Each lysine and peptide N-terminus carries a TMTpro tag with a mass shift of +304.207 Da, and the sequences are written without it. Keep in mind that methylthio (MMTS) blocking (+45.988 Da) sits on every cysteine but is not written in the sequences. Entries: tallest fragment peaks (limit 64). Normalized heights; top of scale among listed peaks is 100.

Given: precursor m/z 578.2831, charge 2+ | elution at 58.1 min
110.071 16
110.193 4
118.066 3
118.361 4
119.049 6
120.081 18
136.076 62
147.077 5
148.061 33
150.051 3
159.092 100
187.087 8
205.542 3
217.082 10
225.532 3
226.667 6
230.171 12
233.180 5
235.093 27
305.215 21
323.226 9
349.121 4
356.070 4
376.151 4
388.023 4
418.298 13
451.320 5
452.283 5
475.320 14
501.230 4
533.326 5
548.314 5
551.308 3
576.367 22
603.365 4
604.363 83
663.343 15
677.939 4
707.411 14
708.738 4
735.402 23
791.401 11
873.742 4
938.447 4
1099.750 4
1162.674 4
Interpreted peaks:
- 159.09: W immonium
- 604.36: b3
- 148.06: y1
- 235.09: y2
- 735.40: b4
- 576.37: a3
- 305.22: tag ion
- 707.41: a4
- 475.32: b2
- 418.30: b1
- 217.08: y2-H2O
Rank 1: LGEMWSE [99%]
Mods: only the fixed ones
Calculated monoisotopic mass: 1154.5603 Da
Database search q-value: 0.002
From protein: High mobility group protein B2 (HMGB2, P26583)
Species: Homo sapiens
Precursor neutral mass: 1154.552 Da
Cleavage: one end was not made by the enzyme

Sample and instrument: Organism: Homo sapiens. Recorded for this sample: strain: LNCaP; material: nuclear lysate. Digestion of the proteins employed trypsin. Fragmentation was carried out by HCD, with Orbitrap Exploris 480 as the instrument.